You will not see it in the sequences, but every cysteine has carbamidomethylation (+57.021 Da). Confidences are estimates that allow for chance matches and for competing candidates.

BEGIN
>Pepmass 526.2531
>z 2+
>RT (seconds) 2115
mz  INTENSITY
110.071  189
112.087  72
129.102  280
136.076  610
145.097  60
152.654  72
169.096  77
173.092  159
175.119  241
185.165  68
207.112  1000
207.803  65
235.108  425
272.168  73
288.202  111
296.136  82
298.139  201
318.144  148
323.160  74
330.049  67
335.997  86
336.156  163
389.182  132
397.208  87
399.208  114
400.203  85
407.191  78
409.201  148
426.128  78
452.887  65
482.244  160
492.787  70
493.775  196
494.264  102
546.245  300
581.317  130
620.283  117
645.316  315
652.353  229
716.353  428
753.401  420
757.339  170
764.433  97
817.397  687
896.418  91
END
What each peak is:
* 175.119 = y1
* 399.208 = y3
* 546.245 = y4
* 645.316 = y5
* 323.160 = y5²⁺
* 716.353 = y6
* 817.397 = y7
* 409.201 = y7²⁺
* 235.108 = b2
* 336.156 = b3
* 407.191 = b4
* 482.244 = y4-CH4SO
* 581.317 = y5-CH4SO
* 652.353 = y6-CH4SO
* 753.401 = y7-CH4SO
* 318.144 = b3-H2O
* 389.182 = b4-H2O
* 207.112 = a2
* 145.097 = TA-CO internal
* 173.092 = TA internal
* 110.071 = imm. H
* 112.087 = imm. R-NH3
* 136.076 = imm. Y
Interpretation: AYTAVM[Oxidation]SHR
Probability correct: 0.99
Alternative assignments: none in contention
Modified residues: oxidation on M6 | Elemental formula: C44H70N14O14S | Calculated mass: 1050.4917 Da | Matched intensity: 73% | Backbone bonds with an ion: 6 of 8 | Cleavage: one end was not made by the enzyme | Order taken from the database: A1-Y2, S7-H8

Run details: Cleavage enzyme: trypsin. Acquisition details: instrument Orbitrap Exploris 480, fragmentation HCD.